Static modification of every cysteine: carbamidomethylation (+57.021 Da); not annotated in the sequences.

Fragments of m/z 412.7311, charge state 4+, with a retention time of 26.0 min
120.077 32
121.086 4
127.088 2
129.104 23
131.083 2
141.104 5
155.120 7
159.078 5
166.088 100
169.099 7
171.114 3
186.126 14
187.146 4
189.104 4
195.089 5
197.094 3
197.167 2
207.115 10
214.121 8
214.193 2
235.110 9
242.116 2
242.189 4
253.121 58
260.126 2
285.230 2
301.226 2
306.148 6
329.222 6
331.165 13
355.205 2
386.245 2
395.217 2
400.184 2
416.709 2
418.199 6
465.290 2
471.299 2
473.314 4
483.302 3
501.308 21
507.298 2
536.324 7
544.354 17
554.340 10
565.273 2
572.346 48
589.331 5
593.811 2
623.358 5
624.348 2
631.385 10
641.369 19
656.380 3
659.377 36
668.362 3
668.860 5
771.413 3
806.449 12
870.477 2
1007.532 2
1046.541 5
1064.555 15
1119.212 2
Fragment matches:
656.380: y(6)
771.413: y(7)
870.477: y(8)
1007.532: y(9)
1064.555: y(10)
589.331: y(11)^2
668.362: y(13)^2
214.121: b(2)
641.369: b(7)
593.811: b(12)^2
501.308: y(5)-18
1046.541: y(10)-18
197.094: b(2)-17
623.358: b(7)-18
624.348: b(7)-17
186.126: a(2)
Proposed peptide: VNVGTIGHVDHGKTTL
Confidence: secure
Modified residues: none | Calculated monoisotopic mass: 1646.8740 Da | Intensity explained: 18% | Bond coverage: 9 of 15 | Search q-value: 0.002 | Precursor neutral mass: 1646.895 Da | Peptide ends: one end was not made by the enzyme

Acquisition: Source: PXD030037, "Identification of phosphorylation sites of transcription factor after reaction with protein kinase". The sample under study is from Malus domestica. The proteins had been digested by chymotrypsin. Instrument: Q Exactive.